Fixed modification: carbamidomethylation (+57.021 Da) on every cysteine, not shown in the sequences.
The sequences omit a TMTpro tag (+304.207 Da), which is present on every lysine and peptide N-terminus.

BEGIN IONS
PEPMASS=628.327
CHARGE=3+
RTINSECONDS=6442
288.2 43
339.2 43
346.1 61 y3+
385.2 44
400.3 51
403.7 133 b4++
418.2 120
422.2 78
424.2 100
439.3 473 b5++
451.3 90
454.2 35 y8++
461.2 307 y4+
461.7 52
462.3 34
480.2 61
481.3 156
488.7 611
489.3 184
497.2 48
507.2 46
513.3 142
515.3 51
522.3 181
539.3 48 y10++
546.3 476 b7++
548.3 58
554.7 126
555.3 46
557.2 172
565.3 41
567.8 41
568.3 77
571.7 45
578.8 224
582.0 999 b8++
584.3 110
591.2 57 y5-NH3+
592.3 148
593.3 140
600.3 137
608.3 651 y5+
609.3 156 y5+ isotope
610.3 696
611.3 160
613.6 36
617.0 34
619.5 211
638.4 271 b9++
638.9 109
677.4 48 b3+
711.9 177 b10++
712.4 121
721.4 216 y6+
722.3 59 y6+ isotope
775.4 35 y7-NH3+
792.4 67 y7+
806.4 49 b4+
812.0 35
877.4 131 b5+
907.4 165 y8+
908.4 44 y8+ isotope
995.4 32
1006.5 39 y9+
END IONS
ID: MLQEAVDALFDNGR
Match probability: 90%
Formula: C75[13C]7H132N20[15N]2O26S; Calculated monoisotopic mass: 1881.9579 Da; Cleavages seen: 9 of 13; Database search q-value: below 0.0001; Protein: DNA-directed RNA polymerase subunit beta' (rpoC, A0ABY3WDV2); Species: Streptomyces formicae; Stretches of unproven order: M1-Q3, N12-R14

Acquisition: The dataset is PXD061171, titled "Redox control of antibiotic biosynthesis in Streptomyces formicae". Sampled organism(s): Streptomyces formicae. Proteolytic enzyme: trypsin. The peptide ions were fragmented by CID; the mass spectrometer was Orbitrap Eclipse. Expect fragment mass errors of up to 0.5 m/z.